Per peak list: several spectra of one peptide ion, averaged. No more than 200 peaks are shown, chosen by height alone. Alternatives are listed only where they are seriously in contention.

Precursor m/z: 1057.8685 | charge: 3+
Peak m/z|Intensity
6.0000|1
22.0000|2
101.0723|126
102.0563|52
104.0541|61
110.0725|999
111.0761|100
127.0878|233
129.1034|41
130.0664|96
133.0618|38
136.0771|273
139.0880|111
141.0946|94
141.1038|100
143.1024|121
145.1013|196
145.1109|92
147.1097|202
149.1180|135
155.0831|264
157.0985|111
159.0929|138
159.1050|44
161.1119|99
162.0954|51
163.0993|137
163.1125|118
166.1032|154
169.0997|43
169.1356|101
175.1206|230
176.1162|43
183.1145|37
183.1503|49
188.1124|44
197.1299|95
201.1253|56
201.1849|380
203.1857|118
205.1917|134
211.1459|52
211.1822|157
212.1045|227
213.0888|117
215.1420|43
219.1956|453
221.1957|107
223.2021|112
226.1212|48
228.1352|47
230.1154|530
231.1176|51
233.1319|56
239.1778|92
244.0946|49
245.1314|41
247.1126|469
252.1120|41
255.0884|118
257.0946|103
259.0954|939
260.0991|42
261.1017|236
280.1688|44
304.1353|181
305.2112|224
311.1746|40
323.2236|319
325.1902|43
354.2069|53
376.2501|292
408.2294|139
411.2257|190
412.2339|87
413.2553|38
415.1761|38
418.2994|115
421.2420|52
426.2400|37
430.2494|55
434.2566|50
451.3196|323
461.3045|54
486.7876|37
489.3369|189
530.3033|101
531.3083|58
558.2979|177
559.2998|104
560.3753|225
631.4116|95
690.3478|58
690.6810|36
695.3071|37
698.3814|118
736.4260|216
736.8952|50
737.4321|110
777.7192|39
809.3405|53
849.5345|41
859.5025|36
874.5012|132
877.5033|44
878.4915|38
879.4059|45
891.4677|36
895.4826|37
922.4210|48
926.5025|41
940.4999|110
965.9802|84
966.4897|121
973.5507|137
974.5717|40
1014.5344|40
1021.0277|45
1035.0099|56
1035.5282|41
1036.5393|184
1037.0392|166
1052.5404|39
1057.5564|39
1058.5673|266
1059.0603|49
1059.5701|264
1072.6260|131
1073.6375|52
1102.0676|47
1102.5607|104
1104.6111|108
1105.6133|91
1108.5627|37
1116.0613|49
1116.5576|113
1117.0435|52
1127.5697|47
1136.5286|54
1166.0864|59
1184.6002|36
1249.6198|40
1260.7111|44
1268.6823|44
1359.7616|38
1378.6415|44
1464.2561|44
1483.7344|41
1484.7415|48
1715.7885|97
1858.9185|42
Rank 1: (itraq8)-ALAAGADVVHFDVMDNHYVPNLTIGPM, probability 90%
Elemental formula: C135[13C]7H219N36[15N]O41S2; Explained intensity: 25%; Bond coverage: 12 of 26; Protein's organism: Escherichia coli
Assigned peaks: 247.1126 [y2]; 304.1353 [y3]; 1104.6111 [y10]; 376.2501 [b1]; 489.3369 [b2]; 560.3753 [b3]; 631.4116 [b4]; 874.5012 [b7]; 973.5507 [b8]; 1072.6260 [b9]; 965.9802 [b16(2+)]; 1116.0613 [b18(2+)]; 244.0946 [int GAD]; 311.1746 [int VPN]; 325.1902 [int PNL]; 415.1761 [int NHY]; 426.2400 [int PNLT]; 104.0541 [immonium M]; 110.0725 [immonium H]; 136.0771 [immonium Y]; 305.2112 [cleaved tag]; 111.0761 [immonium H 13C]; 966.4897 [b16(2+) 13C]; 1073.6375 [b9 13C]; 1105.6133 [y10 13C]; 1116.5576 [b18(2+) 13C]; 1117.0435 [b18(2+) 13C2]

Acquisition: Taxon: Escherichia coli. Precursor fragmentation: HCD.